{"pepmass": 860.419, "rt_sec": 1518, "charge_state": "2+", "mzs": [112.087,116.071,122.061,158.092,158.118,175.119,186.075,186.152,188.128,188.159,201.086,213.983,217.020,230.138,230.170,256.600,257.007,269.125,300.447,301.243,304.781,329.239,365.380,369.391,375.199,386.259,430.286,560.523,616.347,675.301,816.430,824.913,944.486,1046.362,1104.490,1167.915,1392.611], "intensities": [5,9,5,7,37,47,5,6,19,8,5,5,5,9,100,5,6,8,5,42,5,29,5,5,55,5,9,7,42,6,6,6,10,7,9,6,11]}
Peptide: [TMT6plex]-VTADGE[Methyl]QTGQDAER
Confidence in the match: 90%
Modifications: a TMT 6/10/11-plex tag on the N-terminus and methylation on E6 | Calculated monoisotopic mass: 1718.8274 Da | Matched intensity: 66% | Cleavages seen: 8 of 13 | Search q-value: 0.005 | Protein: Laminin subunit alpha-2 (Lama2, Q60675) | Residues: 1653-1666 | Precursor neutral mass: 1718.823 Da | Order taken from the database: A3-D4, G5-E6, G9-D11, A12-E13
Assigned peaks: 175.12 (y1 +R), 375.20 (y3 +AE), 675.30 (y6 +GQD), 1104.49 (y10), 329.24 (b1 +[TMT6plex]-V), 430.29 (b2 +T), 616.35 (b4 +AD), 816.43 (b6 +GE[Methyl]), 944.49 (b7 +Q), 158.09 (y1-NH3), 301.24 (a1), 201.09 (internal GE[Methyl]), 112.09 (immonium R-NH3), 230.17 (whole tag)

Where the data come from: Source species: Mus musculus. Experimental condition: strain: C57BL/6 background; material: tibialis anterior muscle; health: mixed: healthy and Duchenne muscular dystrophy models; time: 16 weeks of age; multiplexed genotypes: wild type, mdx, mdx52 (3 mice each); fraction: IEF fraction 13. Peptides were generated by digestion with trypsin. These are HCD spectra acquired on Q Exactive.